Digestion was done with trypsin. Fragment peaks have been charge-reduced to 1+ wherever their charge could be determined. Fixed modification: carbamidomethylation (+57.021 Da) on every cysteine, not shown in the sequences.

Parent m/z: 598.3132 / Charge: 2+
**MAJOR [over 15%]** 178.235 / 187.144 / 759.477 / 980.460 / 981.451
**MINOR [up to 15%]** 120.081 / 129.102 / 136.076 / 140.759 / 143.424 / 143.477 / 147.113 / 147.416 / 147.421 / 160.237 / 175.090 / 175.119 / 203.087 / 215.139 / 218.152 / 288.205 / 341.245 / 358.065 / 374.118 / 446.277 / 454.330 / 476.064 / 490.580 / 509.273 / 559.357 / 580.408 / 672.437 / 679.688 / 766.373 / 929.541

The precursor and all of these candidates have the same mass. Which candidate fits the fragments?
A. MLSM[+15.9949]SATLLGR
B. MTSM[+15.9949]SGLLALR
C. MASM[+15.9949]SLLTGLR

C, i.e. MASM[+15.9949]SLLTGLR. The b and y ions that match come to 2 for A, 2 for B and 7 for C.

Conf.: probable, 95%
Peak identities: a2 175.090; y1 175.119; b2 203.087; y2 288.205; y4 446.277; y5 559.357; y6 672.437; y7 759.477; y9-CH4SO 929.541